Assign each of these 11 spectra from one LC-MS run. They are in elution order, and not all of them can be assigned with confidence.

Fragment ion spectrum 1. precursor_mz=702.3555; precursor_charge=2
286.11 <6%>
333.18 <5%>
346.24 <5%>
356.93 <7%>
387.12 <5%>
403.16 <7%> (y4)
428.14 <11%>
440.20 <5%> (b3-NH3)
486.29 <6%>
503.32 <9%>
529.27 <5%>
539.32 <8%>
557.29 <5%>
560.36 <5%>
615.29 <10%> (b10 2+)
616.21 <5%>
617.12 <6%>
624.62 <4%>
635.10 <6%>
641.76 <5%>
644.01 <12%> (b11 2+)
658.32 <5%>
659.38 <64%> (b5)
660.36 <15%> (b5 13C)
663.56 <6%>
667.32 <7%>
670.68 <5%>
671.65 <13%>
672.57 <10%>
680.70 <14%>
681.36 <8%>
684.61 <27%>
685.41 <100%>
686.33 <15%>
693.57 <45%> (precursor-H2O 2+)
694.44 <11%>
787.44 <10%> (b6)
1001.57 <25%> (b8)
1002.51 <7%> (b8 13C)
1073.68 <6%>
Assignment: [Carbamyl]-KREAMQTINNGV
Confidence: speculative
Competing matches: none found

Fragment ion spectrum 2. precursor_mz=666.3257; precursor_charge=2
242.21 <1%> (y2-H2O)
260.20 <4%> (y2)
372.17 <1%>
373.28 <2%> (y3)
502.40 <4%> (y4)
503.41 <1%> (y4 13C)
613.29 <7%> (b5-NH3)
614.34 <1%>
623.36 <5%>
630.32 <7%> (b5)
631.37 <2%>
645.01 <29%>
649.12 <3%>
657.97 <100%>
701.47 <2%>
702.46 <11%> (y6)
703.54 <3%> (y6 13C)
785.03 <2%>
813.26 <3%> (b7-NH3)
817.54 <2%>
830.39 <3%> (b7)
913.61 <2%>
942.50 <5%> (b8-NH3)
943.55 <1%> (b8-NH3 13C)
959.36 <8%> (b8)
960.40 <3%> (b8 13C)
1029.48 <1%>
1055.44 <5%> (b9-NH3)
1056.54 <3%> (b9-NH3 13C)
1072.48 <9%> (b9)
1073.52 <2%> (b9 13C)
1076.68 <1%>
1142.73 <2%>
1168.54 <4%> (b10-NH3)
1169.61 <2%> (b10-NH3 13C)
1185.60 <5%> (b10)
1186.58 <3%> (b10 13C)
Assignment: [Carbamyl]-GREEDAEEIIK
Confidence: good
Competing matches: none found
Modifications: carbamylation on the N-terminus; Chemical formula: C54H90N16O23; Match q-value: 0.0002; Organism: Bacillus subtilis; Stretches of unproven order: G1-D5, A6-E7

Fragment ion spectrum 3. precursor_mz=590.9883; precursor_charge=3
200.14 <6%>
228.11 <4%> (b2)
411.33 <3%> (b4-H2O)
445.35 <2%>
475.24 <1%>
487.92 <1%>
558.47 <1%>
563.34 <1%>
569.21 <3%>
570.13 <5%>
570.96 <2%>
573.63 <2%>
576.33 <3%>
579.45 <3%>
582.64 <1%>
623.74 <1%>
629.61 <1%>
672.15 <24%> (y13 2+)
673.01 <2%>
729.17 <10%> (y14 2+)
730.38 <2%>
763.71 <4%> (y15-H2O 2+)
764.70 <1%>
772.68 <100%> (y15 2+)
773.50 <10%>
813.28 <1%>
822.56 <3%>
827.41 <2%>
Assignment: [Carbamidomethyl]-AVSNPDRPFTAIIGGAK
Confidence: fair
Competing matches: none found

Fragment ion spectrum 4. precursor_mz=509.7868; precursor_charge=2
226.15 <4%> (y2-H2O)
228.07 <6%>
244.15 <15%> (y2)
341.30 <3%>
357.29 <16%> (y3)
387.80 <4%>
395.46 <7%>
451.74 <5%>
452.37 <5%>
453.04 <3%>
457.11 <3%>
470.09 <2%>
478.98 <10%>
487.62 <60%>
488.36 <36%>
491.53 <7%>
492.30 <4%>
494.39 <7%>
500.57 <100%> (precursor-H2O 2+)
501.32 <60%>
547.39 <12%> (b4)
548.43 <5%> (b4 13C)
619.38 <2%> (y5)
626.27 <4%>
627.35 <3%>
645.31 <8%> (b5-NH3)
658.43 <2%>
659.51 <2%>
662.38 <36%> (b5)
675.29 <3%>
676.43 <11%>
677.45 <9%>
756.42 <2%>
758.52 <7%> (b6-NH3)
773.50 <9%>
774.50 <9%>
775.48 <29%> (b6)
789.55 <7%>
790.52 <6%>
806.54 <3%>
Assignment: [Carbamyl]-RLSFDLPK
Confidence: fair
Competing matches: none found

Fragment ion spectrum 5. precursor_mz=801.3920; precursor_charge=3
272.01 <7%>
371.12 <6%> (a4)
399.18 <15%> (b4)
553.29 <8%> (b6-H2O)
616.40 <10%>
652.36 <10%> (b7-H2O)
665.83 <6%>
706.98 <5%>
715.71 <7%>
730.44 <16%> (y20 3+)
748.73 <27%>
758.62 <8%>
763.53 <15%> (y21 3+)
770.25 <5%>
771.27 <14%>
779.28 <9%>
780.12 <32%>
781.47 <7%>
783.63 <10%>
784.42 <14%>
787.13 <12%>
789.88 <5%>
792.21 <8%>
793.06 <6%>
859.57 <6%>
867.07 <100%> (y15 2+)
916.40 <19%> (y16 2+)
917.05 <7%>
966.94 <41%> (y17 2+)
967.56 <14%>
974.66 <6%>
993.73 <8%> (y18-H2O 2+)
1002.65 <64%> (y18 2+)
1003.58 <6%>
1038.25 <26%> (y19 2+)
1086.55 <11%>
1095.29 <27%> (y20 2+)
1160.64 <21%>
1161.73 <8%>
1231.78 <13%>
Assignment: [Carbamyl]-AVNAATVPHVDGYIDESTESRK
Confidence: speculative
Competing matches: none found

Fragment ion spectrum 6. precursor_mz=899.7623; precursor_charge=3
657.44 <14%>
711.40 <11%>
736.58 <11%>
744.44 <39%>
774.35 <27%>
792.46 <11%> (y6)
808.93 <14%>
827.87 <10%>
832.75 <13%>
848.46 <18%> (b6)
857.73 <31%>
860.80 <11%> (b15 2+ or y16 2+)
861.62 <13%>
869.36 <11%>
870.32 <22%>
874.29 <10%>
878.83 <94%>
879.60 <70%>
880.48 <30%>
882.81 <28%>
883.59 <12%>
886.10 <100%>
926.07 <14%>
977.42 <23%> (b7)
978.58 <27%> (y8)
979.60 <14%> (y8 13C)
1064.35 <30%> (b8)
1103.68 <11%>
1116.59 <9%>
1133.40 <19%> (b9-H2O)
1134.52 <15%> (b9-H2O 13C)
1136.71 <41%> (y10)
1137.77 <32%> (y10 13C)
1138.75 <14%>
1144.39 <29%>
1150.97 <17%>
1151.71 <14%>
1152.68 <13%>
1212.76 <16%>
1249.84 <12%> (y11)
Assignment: [Carbamyl]-C[Carbamidomethyl]AHC[Carbamidomethyl]YLESSPEALGTVSIEQFKK
Confidence: speculative
Competing matches: none found

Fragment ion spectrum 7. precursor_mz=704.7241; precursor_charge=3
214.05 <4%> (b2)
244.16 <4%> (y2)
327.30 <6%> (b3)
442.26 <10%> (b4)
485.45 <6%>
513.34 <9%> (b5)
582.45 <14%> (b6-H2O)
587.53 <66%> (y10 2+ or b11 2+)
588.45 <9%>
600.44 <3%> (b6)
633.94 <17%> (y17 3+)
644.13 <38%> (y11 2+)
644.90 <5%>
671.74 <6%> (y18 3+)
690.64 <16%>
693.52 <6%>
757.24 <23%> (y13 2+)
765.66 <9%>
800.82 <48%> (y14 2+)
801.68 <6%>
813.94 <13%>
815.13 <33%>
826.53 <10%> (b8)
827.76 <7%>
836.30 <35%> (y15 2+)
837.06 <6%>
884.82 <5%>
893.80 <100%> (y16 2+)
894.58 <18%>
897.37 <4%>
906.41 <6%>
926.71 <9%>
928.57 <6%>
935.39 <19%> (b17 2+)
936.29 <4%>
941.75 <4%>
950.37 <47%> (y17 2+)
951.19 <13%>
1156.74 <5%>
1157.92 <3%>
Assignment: [Carbamyl]-GIIDASLLIPHRPNQAEPK
Confidence: speculative
Competing matches: none found

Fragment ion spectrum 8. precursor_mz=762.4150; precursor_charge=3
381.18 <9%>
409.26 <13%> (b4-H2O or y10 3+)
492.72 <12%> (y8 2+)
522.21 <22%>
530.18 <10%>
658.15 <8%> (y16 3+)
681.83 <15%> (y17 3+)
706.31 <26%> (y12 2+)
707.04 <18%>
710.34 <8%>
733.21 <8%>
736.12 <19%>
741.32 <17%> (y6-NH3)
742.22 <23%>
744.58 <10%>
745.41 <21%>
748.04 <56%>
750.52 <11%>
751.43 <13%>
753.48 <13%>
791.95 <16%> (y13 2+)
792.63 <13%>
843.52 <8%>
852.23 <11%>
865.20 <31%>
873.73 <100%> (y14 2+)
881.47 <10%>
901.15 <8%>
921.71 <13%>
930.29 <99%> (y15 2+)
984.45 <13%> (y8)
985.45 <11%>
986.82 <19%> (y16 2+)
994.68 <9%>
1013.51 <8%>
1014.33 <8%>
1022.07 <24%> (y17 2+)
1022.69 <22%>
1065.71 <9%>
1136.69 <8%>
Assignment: ELALLYK[Carbamyl]GEQLPEPTLHYK
Confidence: tentative
Competing matches: none found

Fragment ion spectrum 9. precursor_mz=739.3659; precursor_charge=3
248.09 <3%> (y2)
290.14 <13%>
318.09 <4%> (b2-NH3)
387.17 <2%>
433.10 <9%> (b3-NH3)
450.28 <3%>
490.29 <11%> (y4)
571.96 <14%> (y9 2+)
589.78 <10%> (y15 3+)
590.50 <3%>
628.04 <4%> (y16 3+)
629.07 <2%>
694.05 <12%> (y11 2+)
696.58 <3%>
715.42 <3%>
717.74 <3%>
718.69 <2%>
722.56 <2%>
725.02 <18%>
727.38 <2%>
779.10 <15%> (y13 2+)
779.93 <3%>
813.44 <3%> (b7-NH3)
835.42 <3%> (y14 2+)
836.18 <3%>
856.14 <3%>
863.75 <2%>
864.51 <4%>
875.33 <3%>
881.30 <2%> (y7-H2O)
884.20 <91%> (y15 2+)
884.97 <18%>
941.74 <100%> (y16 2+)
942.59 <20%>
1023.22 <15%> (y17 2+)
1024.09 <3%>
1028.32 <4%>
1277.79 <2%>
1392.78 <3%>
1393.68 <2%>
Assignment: [Carbamyl]-KYDPLAVEDSRFFDIETK
Confidence: fair
Competing matches: K[Carbamyl]YDPLAVEDSRFFDIETK (speculative)
The peaks do not settle the modification site.
Organism: Bacillus subtilis

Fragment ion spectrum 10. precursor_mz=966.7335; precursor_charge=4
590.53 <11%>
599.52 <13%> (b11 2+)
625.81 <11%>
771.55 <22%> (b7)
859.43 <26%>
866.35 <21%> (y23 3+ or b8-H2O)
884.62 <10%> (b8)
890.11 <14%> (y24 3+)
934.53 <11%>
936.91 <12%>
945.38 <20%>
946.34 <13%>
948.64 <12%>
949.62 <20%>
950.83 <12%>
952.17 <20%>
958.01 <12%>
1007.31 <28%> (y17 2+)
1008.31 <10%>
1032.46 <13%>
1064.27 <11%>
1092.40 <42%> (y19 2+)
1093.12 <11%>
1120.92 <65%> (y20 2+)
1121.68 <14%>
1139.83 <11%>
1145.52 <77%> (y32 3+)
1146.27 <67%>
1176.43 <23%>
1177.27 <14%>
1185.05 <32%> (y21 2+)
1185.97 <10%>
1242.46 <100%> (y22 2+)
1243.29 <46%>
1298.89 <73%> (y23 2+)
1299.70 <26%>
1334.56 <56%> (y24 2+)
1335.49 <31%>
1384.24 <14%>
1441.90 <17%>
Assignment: [Carbamyl]-QMKPGSVIVDVAIDQGGIVETVDHITTHDQPTYEK
Confidence: speculative
Competing matches: QMK[Carbamyl]PGSVIVDVAIDQGGIVETVDHITTHDQPTYEK (speculative)
The peaks do not settle the modification site.

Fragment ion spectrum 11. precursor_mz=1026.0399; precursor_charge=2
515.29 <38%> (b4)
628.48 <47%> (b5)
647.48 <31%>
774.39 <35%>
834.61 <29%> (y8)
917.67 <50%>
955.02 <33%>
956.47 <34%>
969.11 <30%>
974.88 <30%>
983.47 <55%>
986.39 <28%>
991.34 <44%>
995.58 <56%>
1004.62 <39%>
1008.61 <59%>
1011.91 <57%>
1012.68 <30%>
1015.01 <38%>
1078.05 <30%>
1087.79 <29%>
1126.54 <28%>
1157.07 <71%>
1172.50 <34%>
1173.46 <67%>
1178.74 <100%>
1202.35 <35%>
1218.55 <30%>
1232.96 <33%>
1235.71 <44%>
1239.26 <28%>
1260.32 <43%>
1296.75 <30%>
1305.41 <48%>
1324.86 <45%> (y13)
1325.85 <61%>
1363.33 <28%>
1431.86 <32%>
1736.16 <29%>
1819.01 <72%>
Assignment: [Carbamyl]-MNILLVC[Carbamidomethyl]AAGMSTSLLVSK
Confidence: tentative
Competing matches: none found

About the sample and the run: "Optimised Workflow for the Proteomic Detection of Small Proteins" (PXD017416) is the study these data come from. Sample from Bacillus subtilis subsp. subtilis str. 168. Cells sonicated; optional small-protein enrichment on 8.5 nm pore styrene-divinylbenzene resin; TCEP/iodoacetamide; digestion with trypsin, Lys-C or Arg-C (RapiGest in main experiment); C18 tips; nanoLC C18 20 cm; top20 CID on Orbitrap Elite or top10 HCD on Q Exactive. Sample conditions: strain: 168 trp+; material: cells; extract: Lys-C digest; method: LTQ Orbitrap Elite, CID. Digest: trypsin. Precursor fragmentation: CID. Fragment masses are of low resolution, good to about 0.5 m/z.